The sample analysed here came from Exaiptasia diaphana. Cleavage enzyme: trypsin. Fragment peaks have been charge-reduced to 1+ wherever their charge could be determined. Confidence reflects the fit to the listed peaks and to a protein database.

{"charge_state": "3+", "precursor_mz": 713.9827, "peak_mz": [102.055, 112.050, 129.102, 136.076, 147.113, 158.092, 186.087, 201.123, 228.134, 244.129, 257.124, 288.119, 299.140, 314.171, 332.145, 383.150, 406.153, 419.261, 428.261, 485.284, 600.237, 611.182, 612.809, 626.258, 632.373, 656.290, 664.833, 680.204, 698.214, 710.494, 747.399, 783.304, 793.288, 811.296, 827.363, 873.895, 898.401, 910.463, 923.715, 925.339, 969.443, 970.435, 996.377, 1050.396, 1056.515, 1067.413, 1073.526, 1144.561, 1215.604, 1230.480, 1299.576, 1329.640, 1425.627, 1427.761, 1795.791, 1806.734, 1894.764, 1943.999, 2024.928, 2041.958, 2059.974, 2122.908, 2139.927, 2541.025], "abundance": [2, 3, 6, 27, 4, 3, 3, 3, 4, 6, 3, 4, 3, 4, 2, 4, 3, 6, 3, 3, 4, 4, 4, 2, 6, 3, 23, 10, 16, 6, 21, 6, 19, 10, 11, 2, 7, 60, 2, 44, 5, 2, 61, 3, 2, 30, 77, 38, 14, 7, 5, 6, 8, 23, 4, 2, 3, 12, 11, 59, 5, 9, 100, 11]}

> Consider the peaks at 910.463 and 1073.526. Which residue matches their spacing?
Subtraction gives 163.063, which matches the residue mass of tyrosine (Y) (163.063).

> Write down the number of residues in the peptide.
It contains 19 residues.

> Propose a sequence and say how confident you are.
RGS[Phospho]DDSINAAYYDNVGSKK (prob. 99%)

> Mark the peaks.
2139.927,precursor
1073.526,y(9)
996.377,b(9)
910.463,y(8)
925.339,b(8)
1144.561,y(10)
1067.413,b(10)
136.076,imm Y
747.399,y(7)
793.288,b(7)-H2O
698.214,b(6)
1215.604,y(11)
827.363,b(8)-H3PO4
680.204,b(6)-H2O
811.296,b(7)
1230.480,b(11)
898.401,b(9)-H3PO4
419.261,y(4)
632.373,y(6)
1329.640,y(12)
129.102,y(1)-H2O
783.304,a(7)
244.129,int(VGS)
969.443,b(10)-H3PO4
611.182,b(5)
147.113,y(1)
600.237,b(6)-H3PO4
228.134,int(IN)
1050.396,b(10)-NH3
257.124,int(NAA)
186.087,int(NA)
201.123,int(SI)
406.153,b(7)++
158.092,int(NA-CO)

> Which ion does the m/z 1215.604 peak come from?
The annotation at m/z 1215.604 is y(11), which stands for the last 11 residues (AAYYDNVGSKK), charge 1+.